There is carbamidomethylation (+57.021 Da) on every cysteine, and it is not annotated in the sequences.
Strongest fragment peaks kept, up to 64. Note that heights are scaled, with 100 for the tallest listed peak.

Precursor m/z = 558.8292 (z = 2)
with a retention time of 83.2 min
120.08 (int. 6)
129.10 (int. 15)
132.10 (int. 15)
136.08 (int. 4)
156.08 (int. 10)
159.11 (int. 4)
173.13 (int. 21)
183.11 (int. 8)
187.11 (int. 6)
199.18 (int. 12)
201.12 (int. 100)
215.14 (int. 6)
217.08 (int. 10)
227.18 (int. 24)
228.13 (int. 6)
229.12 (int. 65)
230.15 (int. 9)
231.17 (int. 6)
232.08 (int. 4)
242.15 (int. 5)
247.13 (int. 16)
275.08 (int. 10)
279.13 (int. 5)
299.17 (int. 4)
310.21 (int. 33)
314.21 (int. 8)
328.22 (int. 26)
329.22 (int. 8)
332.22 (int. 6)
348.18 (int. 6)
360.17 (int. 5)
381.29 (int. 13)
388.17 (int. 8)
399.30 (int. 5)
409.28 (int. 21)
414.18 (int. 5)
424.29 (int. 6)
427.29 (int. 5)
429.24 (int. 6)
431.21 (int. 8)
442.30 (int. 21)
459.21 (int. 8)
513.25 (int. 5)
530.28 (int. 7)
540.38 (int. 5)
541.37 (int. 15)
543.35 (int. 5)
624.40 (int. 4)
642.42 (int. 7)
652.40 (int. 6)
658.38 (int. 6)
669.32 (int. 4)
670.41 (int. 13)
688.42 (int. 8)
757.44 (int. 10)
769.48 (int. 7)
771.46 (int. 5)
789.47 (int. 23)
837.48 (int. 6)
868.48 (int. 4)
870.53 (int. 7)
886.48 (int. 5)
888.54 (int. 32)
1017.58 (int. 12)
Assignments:
132.10	y1
201.12	a2
217.08	TD internal
229.12	b2
230.15	TK internal
247.13	y2
314.21	LVT internal
348.18	y3
429.24	b4
442.30	VTKL internal
642.42	a6
652.40	b6-H2O
670.41	b6
688.42	y6
769.48	b7
771.46	y7-H2O
789.47	y7
870.53	b8
888.54	y8
1017.58	y9
ID: VEVTKLVTDL
ID confidence: 0.99
Modifications: none
Error: +0.1 ppm
Intensity explained: 49%
Cleavages seen: 8 of 9
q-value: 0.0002
Source protein: Albumin (ALB, P02769)
Protein positions: 252-261
Measured neutral mass: 1115.644 Da
Residues whose order the peaks leave open: K5-L6

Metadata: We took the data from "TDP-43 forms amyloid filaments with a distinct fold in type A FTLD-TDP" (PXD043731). The sample material stems from Homo sapiens. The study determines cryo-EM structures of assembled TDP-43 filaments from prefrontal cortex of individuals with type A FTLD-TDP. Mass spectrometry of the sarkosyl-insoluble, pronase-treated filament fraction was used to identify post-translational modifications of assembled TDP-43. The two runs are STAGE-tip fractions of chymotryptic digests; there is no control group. The peptides come from proteins digested with chymotrypsin. Instrument used: Orbitrap Eclipse. Fragmentation used: HCD.